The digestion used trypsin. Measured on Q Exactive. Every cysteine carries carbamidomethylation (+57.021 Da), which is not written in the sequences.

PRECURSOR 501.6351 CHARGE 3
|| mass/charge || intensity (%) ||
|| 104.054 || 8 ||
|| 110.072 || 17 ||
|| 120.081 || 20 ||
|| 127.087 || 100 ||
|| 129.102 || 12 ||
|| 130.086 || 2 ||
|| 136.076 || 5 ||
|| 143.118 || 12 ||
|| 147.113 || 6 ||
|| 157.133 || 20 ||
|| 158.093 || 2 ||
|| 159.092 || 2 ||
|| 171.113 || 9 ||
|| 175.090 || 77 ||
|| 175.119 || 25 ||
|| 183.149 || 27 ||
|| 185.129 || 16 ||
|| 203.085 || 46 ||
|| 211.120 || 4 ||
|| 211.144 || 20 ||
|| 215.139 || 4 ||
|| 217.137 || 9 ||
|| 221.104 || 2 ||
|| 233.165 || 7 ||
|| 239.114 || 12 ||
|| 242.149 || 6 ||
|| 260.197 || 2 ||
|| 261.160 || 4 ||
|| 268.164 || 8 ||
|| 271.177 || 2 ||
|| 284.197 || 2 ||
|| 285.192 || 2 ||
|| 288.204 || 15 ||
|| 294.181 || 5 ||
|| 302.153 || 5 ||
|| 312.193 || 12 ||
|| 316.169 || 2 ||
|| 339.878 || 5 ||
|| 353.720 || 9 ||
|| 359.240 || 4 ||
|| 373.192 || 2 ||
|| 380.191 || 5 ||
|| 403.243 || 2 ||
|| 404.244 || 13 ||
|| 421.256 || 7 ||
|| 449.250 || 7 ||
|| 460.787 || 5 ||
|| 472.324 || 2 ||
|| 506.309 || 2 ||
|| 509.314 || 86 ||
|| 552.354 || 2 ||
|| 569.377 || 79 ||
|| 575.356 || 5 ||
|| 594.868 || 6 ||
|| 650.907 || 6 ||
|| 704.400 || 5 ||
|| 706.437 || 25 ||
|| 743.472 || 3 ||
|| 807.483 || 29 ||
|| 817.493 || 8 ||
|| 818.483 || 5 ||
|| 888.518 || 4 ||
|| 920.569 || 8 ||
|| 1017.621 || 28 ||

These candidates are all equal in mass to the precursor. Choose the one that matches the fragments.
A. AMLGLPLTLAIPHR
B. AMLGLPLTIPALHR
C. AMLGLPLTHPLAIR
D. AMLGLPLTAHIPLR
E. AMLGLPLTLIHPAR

The answer is C.

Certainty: high, 99%
Fragment ions:
| m/z | ion |
|---|---|
| 104.054 | imm M |
| 110.072 | imm H |
| 143.118 | LG-CO internal |
| 157.133 | LA-CO internal |
| 158.093 | y1-NH3 |
| 171.113 | LG internal |
| 175.090 | a2 |
| 175.119 | y1 |
| 183.149 | LP-CO internal |
| 185.129 | LA internal |
| 203.085 | b2 |
| 211.120 | TH-CO internal |
| 211.144 | LP internal |
| 215.139 | LT internal |
| 221.104 | TH-H2O internal |
| 239.114 | TH internal |
| 268.164 | GLP internal |
| 271.177 | y2-NH3 |
| 284.197 | LGL internal |
| 285.192 | y5^2 |
| 288.204 | y2 |
| 294.181 | PLT-H2O internal |
| 302.153 | MLG internal |
| 312.193 | PLT internal |
| 316.169 | b3 |
| 353.720 | y6^2 |
| 359.240 | y3 |
| 373.192 | b4 |
| 404.244 | y7^2 |
| 449.250 | PLTH internal |
| 460.787 | y8^2 |
| 472.324 | y4 |
| 509.314 | y9^2 |
| 552.354 | y5-NH3 |
| 569.377 | y5 |
| 650.907 | y12^2 |
| 706.437 | y6 |
| 807.483 | y7 |
| 920.569 | y8 |
| 1017.621 | y9 |